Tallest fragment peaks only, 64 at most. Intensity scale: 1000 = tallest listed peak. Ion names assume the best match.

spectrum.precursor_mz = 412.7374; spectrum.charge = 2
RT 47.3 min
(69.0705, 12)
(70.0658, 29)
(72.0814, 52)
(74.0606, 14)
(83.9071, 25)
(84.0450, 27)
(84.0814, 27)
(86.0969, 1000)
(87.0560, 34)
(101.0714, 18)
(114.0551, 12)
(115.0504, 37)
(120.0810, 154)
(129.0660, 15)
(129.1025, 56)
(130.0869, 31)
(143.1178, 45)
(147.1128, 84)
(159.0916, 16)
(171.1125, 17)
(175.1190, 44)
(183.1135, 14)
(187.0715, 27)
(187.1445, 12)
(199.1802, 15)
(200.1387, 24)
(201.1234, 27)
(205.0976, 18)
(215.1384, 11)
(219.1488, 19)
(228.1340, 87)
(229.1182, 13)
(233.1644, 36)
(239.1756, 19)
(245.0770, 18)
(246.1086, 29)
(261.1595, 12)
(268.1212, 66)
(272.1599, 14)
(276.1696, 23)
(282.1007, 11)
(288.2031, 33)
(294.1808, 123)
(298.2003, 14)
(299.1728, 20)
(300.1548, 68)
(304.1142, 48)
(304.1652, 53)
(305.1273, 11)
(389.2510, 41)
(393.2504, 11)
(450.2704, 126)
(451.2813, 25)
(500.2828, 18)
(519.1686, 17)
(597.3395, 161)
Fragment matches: 72.08 = imm V, 84.08 = imm K-NH3, 86.10 = imm L/I, 87.06 = a2, 115.05 = b2, 120.08 = imm F, 129.10 = y1-H2O, 130.09 = y1-NH3, 143.12 = int(GI-CO), 147.11 = y1, 171.11 = int(GI), 200.14 = a3, 205.10 = int(FG), 228.13 = b3, 233.16 = int(IF-CO), 261.16 = int(IF), 276.17 = y2-H2O, 294.18 = y2, 299.17 = y5 2+, 304.17 = int(FGV), 393.25 = y3, 450.27 = y4, 597.34 = y5
Likeliest peptide: GGIFGVFK (0.99)
PTMs: none
Formula: C41H61N9O9
Precursor error: +1.2 ppm
Share of listed intensity explained: 74%
Bond coverage: 6 of 7
From protein: Ankyrin-2 (PSYICH_LOCUS9290, A0A9P0CU19)
Protein positions: 3538-3545
Organism: Psylliodes chrysocephalus
Measured neutral mass: 823.460 Da

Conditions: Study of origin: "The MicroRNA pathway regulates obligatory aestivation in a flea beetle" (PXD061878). This sample is of Psylliodes chrysocephalus origin. The sample: material: whole body, adult females (pool of 4). Protein cleavage by trypsin. Spectra from Q Exactive, fragmentation method HCD.